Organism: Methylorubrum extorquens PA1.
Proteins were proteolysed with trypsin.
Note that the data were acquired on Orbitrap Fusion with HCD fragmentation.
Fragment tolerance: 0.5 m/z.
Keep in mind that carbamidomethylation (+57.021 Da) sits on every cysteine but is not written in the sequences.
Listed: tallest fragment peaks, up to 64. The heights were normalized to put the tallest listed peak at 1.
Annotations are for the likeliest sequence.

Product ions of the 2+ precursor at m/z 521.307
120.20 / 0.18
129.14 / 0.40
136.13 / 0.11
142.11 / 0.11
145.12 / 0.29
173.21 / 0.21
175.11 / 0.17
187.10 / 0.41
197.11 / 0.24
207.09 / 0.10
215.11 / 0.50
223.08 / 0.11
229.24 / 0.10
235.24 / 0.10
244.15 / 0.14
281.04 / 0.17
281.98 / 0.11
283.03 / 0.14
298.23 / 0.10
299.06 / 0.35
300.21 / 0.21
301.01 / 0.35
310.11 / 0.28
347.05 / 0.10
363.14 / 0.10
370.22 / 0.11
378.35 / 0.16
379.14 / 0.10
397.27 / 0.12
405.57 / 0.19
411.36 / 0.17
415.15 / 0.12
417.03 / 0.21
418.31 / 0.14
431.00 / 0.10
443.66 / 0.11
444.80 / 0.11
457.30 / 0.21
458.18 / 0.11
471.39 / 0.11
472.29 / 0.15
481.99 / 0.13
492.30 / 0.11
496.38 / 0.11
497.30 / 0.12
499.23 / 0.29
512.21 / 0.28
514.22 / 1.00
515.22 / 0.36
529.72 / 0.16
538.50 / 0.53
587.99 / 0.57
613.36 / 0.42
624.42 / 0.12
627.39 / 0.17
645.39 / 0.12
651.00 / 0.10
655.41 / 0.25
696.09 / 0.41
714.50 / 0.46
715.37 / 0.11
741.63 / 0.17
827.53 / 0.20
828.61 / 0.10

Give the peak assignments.
m/z 514.22: y6
m/z 215.11: b2
m/z 714.50: y8
m/z 613.36: y7
m/z 187.10: a2
m/z 515.22: y6 M+1
m/z 197.11: b2-H2O
m/z 457.30: y5
m/z 827.53: y9
m/z 175.11: y1
m/z 411.36: b4-H2O
m/z 497.30: y6-NH3
m/z 715.37: y8 M+1
m/z 229.24: y5^2 or y2-NH3
m/z 828.61: y9 M+1

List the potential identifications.
  LTLTVGPGGAR (99%)

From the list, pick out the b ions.
b2.